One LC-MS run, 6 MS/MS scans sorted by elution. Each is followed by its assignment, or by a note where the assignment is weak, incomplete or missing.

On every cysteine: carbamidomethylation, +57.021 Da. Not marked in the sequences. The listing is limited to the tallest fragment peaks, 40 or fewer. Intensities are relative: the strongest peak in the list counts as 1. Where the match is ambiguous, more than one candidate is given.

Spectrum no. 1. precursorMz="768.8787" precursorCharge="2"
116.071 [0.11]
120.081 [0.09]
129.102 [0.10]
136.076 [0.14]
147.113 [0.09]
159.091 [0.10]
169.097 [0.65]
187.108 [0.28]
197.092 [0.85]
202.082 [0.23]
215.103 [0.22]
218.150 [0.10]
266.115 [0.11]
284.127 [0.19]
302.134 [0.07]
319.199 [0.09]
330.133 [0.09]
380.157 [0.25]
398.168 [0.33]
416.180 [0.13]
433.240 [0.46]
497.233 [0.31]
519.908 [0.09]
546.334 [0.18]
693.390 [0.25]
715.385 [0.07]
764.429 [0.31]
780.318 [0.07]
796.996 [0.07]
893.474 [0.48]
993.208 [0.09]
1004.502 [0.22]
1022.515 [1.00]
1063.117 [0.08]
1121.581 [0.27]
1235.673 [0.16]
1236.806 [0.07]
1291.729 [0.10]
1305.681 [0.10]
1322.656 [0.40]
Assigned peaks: y1 +K (147.11), y2 +A (218.15), y3 +T (319.20), y4 +N (433.24), y6 +FI (693.39), y7 +A (764.43), y8 +E (893.47), y9 +E (1022.52), y10 +V (1121.58), y12 +SN (1322.66), b2 +(+42.01)-TA (215.10), b3 +S (302.13), b4 +N (416.18), y1-H2O (129.10), y9-H2O (1004.50), b2-H2O (197.09), b3-H2O (284.13), b4-H2O (398.17), b5-H2O (497.23), a1 (116.07), a2 (187.11), internal-SN (202.08), imm F (120.08)
Likeliest peptide: (+42.01)-TASNVEEAFINTAK
Probability: 99%

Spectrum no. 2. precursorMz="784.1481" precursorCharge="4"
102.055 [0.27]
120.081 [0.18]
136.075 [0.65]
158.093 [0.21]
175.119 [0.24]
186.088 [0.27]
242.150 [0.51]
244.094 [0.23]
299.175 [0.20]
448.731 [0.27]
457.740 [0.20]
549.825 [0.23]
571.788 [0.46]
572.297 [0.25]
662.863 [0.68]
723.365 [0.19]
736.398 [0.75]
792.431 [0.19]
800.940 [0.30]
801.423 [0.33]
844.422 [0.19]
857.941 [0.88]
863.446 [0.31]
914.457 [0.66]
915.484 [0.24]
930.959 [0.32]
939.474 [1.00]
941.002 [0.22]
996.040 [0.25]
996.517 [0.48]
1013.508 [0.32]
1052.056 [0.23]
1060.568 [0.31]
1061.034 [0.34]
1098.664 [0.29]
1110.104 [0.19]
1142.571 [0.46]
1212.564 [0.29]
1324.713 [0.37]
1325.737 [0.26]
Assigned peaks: y1 +R (175.12), y9++ (549.83), y11 +PE (1324.71), y11++ (662.86), y12++ +F (736.40), y14++ +NE (857.94), y14+++ (572.30), y15++ +Y (939.47), b2 +NA (186.09), b3 +L (299.18), b8 (914.46), b8++ (457.74), b10 +VE (1142.57), b10++ (571.79), y15-NH3++ (930.96), b8-H2O++ (448.73), a2 (158.09), internal-NE (244.09), imm E (102.06), imm F (120.08), imm Y (136.08)
Likeliest peptide: NALKQETEVELYNEFPEPIKLDKNDR via the M+1 peak
Probability: 80%
Competing matches: NALKQETEVELYN(+0.98)EFPEPIKLDKNDR - 10%

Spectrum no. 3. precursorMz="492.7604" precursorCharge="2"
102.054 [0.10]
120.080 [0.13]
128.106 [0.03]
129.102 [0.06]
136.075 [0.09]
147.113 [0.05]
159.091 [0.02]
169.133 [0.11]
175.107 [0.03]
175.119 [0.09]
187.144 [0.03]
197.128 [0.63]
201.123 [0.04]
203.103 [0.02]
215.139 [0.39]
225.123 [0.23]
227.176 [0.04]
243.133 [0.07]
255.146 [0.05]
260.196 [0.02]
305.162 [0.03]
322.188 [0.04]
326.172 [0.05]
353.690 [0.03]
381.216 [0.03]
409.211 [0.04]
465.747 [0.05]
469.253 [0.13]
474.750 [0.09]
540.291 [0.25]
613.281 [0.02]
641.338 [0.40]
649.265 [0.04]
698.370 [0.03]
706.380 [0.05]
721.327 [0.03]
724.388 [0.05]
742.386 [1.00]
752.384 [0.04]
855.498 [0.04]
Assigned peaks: y1 +R (175.12), y2 +F (322.19), y3 +F (469.25), y4 +A (540.29), y5 +T (641.34), y6 +T (742.39), b2 +(+42.01)-SL (243.13), y2-NH3 (305.16), b2-H2O (225.12), b3-H2O (326.17), a1 (102.05), a2 (215.14), internal-TT-CO (175.11), internal-TT (203.10), imm F (120.08)
Likeliest peptide: (+42.01)-SLTTAFFR
Probability: 99%

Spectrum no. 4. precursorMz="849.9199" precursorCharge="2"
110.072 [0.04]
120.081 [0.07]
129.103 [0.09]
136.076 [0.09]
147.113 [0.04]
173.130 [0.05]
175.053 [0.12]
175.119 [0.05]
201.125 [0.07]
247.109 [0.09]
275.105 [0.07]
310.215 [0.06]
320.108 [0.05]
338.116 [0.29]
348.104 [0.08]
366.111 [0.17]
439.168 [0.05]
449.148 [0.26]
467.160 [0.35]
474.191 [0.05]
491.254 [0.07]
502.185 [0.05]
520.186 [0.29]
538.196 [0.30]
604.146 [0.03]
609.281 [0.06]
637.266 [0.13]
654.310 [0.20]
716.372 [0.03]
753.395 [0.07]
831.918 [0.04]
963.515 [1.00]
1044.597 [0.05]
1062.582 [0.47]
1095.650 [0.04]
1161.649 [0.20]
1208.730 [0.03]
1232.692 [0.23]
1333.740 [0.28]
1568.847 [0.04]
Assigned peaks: y1 +K (147.11), y6 (654.31), y9 +PLV (963.52), y10 +V (1062.58), y11 +V (1161.65), y12 +A (1232.69), y13 +T (1333.74), b2 +(+42.01)-CY (366.11), b3 +T (467.16), b4 +A (538.20), b5 +V (637.27), y1-H2O (129.10), b2-H2O (348.10), b3-H2O (449.15), b4-H2O (520.19), a1 (175.05), a2 (338.12), a3 (439.17), internal-VPL (310.22), imm Y (136.08)
Likeliest peptide: (+42.01)-CYTAVVPLVYGGETK
Probability: 99%

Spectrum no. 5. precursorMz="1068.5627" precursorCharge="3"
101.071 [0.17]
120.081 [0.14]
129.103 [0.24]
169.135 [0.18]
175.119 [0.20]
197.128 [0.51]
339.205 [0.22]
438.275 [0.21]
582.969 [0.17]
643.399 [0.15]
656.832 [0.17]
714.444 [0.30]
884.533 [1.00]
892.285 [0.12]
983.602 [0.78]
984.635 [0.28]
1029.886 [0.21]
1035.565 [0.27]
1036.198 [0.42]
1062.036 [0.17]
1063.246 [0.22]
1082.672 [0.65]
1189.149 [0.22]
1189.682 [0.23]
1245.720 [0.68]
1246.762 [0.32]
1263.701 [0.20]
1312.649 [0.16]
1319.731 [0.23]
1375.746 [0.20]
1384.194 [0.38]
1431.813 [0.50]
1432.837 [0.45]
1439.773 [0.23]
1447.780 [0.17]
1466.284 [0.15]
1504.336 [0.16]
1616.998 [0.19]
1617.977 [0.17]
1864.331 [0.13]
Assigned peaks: y1 +R (175.12), y6 (643.40), y9 +GLA (884.53), y10 +V (983.60), y11 +V (1082.67), y12 +Y (1245.72), y13 +W (1431.81), b2 +VP (197.13), b4 +LQ (438.28), b11 (1312.65), a2 (169.14), internal-PLQ (339.21), imm Q (101.07), imm F (120.08)
Likeliest peptide: VPLQQNFQDNQFQGKWYVVGLAGNAILR
Probability: 90%

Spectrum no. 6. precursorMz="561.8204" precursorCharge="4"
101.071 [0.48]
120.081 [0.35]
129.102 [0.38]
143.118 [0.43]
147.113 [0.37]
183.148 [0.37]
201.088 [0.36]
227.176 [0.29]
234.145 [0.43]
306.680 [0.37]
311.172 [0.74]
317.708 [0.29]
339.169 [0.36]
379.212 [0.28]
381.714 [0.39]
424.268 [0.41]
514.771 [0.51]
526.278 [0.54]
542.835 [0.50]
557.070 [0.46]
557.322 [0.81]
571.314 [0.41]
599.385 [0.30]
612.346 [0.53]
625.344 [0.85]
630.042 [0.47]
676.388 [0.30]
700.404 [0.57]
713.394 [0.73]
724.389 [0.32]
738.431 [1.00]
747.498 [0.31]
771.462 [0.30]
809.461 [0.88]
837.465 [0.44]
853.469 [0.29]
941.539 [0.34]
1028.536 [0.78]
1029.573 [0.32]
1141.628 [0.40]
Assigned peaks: y1 +K (147.11), y2 +S (234.15), y5 +HQI (612.35), y5++ (306.68), y6 +T (713.39), y9 +SDL (1028.54), y9++ (514.77), y10 +L (1141.63), y10++ (571.31), y12++ +PL (676.39), y17+++ (630.04), y1-H2O (129.10), b4-H2O (339.17), b8-H2O++ (381.71), p-H2O++++ (557.32), internal-LL (227.18), internal-GPIR (424.27), imm Q (101.07)
Likeliest peptide: Q(+0.98)GGLGPIRIPLLSDLTHQISK
Probability: 75%
Competing matches: QGGLGPIRIPLLSDLTHQISK via the M+1 peak - 15%

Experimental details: Taxon: Homo sapiens. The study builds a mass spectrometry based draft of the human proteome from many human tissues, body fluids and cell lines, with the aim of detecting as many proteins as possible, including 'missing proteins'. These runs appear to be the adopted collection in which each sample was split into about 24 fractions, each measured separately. Protease for the digest: trypsin. Note that fragmentation was by HCD.